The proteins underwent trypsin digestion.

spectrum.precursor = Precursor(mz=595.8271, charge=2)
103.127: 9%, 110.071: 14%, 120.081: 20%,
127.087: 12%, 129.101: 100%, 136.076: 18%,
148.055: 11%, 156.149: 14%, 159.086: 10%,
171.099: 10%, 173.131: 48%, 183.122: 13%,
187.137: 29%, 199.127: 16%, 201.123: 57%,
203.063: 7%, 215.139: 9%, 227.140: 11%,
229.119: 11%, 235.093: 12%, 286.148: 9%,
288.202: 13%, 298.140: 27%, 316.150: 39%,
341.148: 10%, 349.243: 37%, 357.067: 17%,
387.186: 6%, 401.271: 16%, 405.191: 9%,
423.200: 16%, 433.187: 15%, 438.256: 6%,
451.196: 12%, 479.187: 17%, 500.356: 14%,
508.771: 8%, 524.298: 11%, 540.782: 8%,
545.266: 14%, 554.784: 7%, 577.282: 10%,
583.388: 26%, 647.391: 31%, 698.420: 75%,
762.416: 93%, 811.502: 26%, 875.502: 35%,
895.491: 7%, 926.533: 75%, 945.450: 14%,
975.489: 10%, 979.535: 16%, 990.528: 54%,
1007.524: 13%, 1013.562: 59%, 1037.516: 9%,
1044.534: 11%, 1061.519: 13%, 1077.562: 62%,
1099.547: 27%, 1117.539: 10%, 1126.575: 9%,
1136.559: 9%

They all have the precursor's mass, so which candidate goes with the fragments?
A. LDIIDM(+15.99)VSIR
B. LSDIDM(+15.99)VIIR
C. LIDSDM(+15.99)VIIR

B
Matched b and y ions by option: 3 for A, 10 for B and 5 for C.

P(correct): 99%
Peak labels: a2 = 173.131; b2 = 201.123; y2 = 288.202; b3-18 = 298.140; b3 = 316.150; y7^2 = 438.256; y4 = 500.356; y5-64 = 583.388; y5 = 647.391; y6-64 = 698.420; y6 = 762.416; y7-64 = 811.502; y7 = 875.502; y8-64 = 926.533; y8 = 990.528; y9-64 = 1013.562; y9 = 1077.562